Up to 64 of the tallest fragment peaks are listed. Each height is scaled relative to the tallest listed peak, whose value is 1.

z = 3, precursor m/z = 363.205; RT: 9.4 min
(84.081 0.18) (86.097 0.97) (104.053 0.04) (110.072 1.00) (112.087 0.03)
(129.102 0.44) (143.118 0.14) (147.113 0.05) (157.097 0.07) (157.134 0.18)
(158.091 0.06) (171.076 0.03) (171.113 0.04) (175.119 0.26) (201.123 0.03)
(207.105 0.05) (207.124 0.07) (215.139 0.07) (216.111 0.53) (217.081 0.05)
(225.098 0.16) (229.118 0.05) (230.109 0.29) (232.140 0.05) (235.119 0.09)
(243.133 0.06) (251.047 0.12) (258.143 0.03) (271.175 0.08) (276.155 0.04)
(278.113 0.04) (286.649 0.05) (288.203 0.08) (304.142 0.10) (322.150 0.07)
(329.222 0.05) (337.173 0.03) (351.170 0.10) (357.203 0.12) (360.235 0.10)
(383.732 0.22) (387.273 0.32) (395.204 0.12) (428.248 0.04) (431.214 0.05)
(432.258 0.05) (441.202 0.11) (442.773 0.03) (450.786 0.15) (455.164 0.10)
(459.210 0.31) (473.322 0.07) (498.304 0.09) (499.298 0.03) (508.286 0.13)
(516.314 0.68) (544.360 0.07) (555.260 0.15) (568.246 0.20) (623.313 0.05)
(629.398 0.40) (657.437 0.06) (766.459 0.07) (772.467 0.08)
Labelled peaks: y1 175.119; y2 288.203; y3 387.273; y4 516.314; y5 629.398; y6 766.459; y6++ 383.732; y7++ 432.258; b2 225.098; b3 322.150; b4 459.210; b4++ 230.109; b5++ 286.649; b6++ 351.170; y1-NH3 158.091; y2-NH3 271.175; y4-H2O 498.304; b3-H2O 304.142; b4-H2O 441.202; a4 431.214; p-H2O+++ 357.203; internal EV-CO 201.123; internal PH-CO 207.124; internal LE-CO 215.139; internal EV 229.118; internal PH 235.119; internal LE 243.133; immonium L/I 86.097; immonium H 110.072; immonium R-NH3 112.087
Suggested sequence: HSPHLEVLR, 99%
Formula: C48H78N16O13
Theoretical neutral mass: 1086.5934 Da
Bond coverage: 7 of 8
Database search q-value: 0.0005
Order not fixed by the main ion series: H1-S2

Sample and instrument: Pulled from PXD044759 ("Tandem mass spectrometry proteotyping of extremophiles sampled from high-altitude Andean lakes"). Environmental isolates cultivated from high-altitude Andean lakes were identified by tandem mass spectrometry proteotyping and compared with 16S rRNA gene sequencing. This dataset holds the shotgun proteome of isolate SS13, a potential new genus related to Chromatiaceae/Alteromonadaceae, searched against a Rheinheimera pan-proteome and its own genome-derived database. Sample conditions: organism: unclassified Chromatiaceae bacterium; strain: isolate SS13; material: cells. Digestion: trypsin. Instrument: Q Exactive HF.